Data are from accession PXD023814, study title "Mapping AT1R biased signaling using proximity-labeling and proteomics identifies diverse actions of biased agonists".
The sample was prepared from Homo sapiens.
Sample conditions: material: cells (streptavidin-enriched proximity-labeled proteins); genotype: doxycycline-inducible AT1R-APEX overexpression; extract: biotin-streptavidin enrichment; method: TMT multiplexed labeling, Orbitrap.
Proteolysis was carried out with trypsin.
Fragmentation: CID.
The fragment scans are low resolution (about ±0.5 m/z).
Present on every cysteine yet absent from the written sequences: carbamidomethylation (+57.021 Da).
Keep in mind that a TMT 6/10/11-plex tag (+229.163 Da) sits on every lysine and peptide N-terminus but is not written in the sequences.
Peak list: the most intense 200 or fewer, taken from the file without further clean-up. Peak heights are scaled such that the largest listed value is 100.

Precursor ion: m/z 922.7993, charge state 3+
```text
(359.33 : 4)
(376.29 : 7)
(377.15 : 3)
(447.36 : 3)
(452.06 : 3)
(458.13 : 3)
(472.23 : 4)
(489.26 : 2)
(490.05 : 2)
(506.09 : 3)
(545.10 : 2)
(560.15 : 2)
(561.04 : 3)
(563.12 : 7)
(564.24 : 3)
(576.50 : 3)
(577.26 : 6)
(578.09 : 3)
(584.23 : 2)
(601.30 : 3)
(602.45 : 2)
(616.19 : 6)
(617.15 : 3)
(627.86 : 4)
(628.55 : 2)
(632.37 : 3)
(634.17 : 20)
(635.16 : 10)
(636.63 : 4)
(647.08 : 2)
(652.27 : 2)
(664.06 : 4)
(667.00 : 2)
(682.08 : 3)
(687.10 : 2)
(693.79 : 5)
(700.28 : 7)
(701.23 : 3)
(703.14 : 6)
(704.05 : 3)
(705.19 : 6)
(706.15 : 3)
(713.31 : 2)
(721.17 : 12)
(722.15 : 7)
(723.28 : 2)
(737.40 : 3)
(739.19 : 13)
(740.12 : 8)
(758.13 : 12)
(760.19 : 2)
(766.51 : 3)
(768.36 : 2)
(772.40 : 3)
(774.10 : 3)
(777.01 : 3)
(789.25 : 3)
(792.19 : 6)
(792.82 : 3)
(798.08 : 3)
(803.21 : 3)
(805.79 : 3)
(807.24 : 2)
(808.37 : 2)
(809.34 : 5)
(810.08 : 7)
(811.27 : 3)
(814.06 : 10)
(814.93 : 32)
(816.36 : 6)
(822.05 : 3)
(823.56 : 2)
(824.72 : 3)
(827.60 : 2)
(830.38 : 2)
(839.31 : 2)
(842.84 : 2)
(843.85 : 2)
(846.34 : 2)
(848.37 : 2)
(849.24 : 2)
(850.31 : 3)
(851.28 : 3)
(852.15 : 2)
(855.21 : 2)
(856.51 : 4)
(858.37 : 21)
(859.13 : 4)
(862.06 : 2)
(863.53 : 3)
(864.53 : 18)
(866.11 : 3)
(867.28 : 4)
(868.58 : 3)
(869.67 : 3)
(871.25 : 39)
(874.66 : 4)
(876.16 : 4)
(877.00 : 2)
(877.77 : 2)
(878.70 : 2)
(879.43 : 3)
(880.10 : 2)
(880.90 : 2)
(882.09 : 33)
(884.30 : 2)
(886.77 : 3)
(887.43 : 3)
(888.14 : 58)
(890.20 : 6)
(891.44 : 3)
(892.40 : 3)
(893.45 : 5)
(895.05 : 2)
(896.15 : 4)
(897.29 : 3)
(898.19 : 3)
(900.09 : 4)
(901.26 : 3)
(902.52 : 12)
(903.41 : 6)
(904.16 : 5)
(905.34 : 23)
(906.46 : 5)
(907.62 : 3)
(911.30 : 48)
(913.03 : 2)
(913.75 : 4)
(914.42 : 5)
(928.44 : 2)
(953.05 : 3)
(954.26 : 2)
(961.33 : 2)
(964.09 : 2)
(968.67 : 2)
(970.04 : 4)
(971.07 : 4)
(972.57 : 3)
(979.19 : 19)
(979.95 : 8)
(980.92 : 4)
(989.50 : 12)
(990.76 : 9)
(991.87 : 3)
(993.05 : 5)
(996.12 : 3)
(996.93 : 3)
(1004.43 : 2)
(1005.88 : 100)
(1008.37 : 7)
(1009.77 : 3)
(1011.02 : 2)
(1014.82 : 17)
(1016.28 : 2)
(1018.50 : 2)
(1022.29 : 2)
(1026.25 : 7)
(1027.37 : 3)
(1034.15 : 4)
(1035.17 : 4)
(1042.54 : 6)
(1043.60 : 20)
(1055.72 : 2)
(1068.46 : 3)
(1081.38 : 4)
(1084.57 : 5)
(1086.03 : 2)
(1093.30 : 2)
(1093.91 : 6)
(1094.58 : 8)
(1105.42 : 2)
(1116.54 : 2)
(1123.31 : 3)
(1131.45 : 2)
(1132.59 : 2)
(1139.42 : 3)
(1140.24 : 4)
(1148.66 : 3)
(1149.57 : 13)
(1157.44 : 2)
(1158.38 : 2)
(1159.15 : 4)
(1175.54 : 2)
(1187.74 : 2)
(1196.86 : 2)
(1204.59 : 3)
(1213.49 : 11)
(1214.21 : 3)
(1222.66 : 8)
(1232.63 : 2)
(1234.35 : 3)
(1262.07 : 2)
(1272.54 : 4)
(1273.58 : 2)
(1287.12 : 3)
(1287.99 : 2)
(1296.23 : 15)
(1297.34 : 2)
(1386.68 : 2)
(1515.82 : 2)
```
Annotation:
y_7: 739.19
y_9 +TA: 911.30
b_2 +EI: 472.23
b_3 +E: 601.30
b_4 +V: 700.28
b_6 +DS: 902.52
b_7 +S: 989.50
b_10 +PSV: 1272.54
b_12²⁺ +LE: 758.13
b_13²⁺ +I: 814.93
b_14²⁺ +L: 871.25
b_16²⁺ +DT: 979.19
b_17²⁺ +A: 1014.82
y_7-H2O: 721.17
b_17-H2O²⁺: 1005.88
b_20-H2O²⁺ or b_20-NH3²⁺: 1149.57
b_21-H2O²⁺ or b_21-NH3²⁺: 1213.49
b_4 iso1: 701.23
y_7-H2O iso1: 722.15
y_7 iso1: 740.12
b_6 iso1: 903.41
b_10 iso1: 1273.58
Candidates, best first: {"EIEVDSSPSVLEILDTAGTEQFAS": 0.99}
Chemical formula: C117[13C]4H193N26[15N]O46
Theoretical neutral mass: 2765.3698 Da
Precursor error: +2.3 ppm
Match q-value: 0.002
Observed mass: 2765.376 Da
Cleavage: one end was not made by the enzyme
Residues the ladder does not order: E1-I2, D5-S6, P8-V10, L11-E12, G18-S24